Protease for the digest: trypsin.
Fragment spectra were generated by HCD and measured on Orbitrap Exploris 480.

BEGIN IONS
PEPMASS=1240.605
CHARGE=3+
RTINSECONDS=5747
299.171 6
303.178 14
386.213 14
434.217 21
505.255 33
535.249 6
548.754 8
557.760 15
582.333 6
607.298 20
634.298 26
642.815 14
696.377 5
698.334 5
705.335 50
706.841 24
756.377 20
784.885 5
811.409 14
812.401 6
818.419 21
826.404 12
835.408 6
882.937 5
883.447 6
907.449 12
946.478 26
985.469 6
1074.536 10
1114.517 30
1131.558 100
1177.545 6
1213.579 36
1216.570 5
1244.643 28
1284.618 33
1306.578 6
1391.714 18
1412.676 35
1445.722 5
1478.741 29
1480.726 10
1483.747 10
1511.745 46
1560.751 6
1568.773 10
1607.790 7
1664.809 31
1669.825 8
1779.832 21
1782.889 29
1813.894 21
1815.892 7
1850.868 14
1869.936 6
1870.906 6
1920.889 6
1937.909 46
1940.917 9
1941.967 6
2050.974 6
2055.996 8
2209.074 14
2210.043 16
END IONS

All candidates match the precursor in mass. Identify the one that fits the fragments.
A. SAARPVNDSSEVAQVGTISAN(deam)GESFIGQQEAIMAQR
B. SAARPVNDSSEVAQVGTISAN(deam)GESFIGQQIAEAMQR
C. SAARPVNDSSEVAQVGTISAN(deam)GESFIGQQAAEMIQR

Option B, SAARPVNDSSEVAQVGTISAN(deam)GESFIGQQIAEAMQR. Matches (b and y ions) = 38 for A, 41 for B and 37 for C.

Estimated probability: 0.98
Ions assigned: 299.17 [int. VAQ]; 303.18 [y2]; 386.21 [b4]; 434.22 [y3]; 505.26 [y4]; 548.75 [b11-H2O 2+]; 557.76 [b11 2+]; 582.33 [b6]; 607.30 [b12 2+]; 634.30 [y5]; 642.82 [b13 2+]; 696.38 [b7]; 698.33 [b14-NH3 2+]; 705.34 [y6]; 706.84 [b14 2+]; 756.38 [b15 2+]; 784.89 [b16 2+]; 811.41 [b8]; 818.42 [y7]; 826.40 [b17-H2O 2+]; 835.41 [b17 2+]; 883.45 [b18-NH3 2+]; 946.48 [y8]; 985.47 [b10]; 1074.54 [y9]; 1114.52 [b11]; 1131.56 [y10]; 1213.58 [b12]; 1244.64 [y11]; 1284.62 [b13]; 1391.71 [y12]; 1412.68 [b14]; 1478.74 [y13]; 1483.75 [a15]; 1511.75 [b15]; 1568.77 [b16]; 1607.79 [y14]; 1664.81 [y15]; 1669.83 [b17]; 1779.83 [y16]; 1782.89 [b18]; 1850.87 [y17]; 1869.94 [b19]; 1920.89 [y18-NH3]; 1937.91 [y18]; 2050.97 [y19]; 2056.00 [b21]; 2209.07 [y21]